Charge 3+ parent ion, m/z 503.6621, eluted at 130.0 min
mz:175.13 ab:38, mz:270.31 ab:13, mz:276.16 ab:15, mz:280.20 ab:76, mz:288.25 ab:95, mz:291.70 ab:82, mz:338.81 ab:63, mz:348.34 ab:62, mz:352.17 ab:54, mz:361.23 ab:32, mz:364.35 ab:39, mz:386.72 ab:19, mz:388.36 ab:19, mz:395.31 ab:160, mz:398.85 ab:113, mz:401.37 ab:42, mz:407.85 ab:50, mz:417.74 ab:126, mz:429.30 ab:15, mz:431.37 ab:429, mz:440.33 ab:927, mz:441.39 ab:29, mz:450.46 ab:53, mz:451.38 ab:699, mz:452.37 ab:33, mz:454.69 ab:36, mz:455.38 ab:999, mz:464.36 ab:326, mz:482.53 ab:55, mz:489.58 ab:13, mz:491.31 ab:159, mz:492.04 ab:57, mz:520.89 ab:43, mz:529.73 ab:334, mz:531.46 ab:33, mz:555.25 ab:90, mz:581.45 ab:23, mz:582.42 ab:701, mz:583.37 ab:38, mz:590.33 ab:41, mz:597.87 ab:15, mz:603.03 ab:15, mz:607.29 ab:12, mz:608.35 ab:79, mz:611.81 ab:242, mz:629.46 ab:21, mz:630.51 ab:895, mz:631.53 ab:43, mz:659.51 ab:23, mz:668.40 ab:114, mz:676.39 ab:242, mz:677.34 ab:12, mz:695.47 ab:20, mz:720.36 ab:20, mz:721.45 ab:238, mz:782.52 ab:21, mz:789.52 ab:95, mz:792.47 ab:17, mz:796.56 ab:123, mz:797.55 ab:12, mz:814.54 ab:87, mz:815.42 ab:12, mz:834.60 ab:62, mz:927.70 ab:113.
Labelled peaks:
451.38  y1
582.42  y2
291.70  y2^2
695.47  y3
348.34  y3^2
782.52  y4
440.33  y5^2
531.46  b2
630.51  b3
364.35  b4^2
814.54  b5
407.85  b5^2
927.70  b6
464.36  b6^2
529.73  b7^2
431.37  y5-H2O^2
796.56  b5-H2O
398.85  b5-H2O^2
455.38  b6-H2O^2
520.89  b7-H2O^2
452.37  y1 isotope
583.37  y2 isotope
631.53  b3 isotope
797.55  b5-H2O isotope
815.42  b5 isotope
Likeliest peptide: (+304.21)-LLVPSLMK(+304.21) [99%]
Mods: a TMTpro tag on the N-terminus and a TMTpro tag on K8 | Elemental formula: C58[13C]14H127N11[15N]4O16S | Mass error: -0.8 ppm | Explained intensity: 71% | Cleavages seen: 6 of 7 | Source protein: Ubiquitin conjugation factor E4 B (UBE4B, O95155) | Location: 965-972 | Order taken from the database: L1-L2

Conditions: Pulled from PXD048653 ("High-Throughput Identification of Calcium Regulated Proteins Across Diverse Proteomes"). Origin (species): Homo sapiens. Experimental condition: strain: HEK293T; material: cell lysate, soluble fraction after heating; treatment: thermal gradient 42-62 °C (PISA); fraction: 2. Proteins were subjected to digestion with trypsin. Peptides were fragmented with CID and the spectra were recorded on Orbitrap Eclipse. Fragment m/z values are accurate only to about 0.5.